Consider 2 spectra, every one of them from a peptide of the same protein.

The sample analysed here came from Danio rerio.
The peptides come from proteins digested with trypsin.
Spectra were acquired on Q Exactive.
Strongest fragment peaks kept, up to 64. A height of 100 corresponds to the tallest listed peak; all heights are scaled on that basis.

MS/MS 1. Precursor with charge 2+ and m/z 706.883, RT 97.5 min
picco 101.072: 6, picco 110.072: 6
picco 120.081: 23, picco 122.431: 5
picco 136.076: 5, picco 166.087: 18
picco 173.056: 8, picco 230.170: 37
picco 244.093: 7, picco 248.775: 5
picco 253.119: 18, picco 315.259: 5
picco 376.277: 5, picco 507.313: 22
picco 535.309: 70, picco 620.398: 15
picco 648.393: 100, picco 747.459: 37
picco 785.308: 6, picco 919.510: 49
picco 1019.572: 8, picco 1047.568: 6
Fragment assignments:
immonium Q: 101.072
immonium F: 120.081
y1: 166.087
internal GD: 173.056
cleaved tag: 230.170
internal DQ: 244.093
y2: 253.119
a3: 507.313
b3: 535.309
a4: 620.398
b4: 648.393
b5: 747.459
b7: 919.510
a8: 1019.572
b8: 1047.568
Sequences that fit:
* [+229.1629]-TGFLVGDQISF, high

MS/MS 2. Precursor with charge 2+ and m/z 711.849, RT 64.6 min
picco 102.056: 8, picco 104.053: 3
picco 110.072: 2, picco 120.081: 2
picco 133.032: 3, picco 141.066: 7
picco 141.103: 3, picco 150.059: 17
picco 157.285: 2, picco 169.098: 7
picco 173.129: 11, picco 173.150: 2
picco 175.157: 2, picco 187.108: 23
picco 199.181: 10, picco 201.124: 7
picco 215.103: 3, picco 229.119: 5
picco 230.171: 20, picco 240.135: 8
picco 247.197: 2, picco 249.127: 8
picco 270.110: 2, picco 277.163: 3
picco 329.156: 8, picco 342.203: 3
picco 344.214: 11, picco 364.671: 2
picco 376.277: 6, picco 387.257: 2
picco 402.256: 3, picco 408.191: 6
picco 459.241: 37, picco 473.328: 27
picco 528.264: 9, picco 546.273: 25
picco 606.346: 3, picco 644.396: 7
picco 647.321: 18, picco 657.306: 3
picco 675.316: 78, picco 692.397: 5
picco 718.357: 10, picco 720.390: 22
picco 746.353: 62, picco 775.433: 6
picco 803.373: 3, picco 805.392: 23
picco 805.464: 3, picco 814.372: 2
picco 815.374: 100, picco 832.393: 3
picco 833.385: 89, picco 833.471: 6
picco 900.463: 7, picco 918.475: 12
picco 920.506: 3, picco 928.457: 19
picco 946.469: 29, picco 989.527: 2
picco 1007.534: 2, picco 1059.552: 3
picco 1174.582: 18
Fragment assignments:
immonium E: 102.056
immonium M: 104.053
y1: 150.059
internal SL-CO: 173.129
internal DV-CO: 187.108
internal SL: 201.124
internal DV: 215.103
internal ID: 229.119
cleaved tag: 230.171
y2: 249.127
internal LID: 342.203
b1: 344.214
b2: 459.241
b3-H2O: 528.264
b3: 546.273
a4: 647.321
b4-H2O: 657.306
b4: 675.316
a5: 718.357
b5: 746.353
a6: 805.392
b6-H2O: 815.374
b6: 833.385
a7: 918.475
b7-H2O: 928.457
b7: 946.469
b8: 1059.552
b9: 1174.582
Sequences that fit:
* [+229.1629]-NDSEASLIDVM, high

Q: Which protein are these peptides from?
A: Glutathione S-transferase (gstp1.2, Q9DDU5).

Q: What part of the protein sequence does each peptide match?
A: NDSEASLIDVM (83-93), TGFLVGDQISF (139-149).

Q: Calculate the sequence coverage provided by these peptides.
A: 11% (22 of 208 residues).